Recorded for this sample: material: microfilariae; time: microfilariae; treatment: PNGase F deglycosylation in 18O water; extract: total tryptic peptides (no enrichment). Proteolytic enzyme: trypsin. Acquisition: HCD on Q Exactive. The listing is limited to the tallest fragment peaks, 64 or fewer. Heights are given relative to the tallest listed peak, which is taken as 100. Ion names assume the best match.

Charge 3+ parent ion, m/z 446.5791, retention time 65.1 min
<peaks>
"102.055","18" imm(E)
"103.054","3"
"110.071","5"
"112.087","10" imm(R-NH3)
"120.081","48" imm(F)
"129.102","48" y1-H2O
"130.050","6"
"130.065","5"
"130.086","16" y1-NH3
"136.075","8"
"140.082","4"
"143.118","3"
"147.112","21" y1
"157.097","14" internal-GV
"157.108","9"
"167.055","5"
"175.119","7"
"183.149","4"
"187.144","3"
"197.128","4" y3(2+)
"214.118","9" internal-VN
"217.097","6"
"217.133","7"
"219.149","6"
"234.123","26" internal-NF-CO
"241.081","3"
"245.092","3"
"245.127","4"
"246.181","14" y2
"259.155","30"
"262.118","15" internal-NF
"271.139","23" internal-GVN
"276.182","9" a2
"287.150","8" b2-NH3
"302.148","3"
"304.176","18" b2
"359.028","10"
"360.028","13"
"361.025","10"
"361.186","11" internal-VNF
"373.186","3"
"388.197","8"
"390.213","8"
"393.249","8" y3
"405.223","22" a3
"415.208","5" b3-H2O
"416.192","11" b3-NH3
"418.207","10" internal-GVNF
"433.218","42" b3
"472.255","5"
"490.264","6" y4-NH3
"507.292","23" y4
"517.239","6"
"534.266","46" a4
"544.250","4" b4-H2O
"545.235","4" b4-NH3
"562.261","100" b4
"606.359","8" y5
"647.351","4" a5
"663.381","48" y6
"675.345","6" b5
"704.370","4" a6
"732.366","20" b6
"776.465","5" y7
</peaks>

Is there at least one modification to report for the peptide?
No modification to report.

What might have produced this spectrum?
RFEELGVNFVK, probability 99%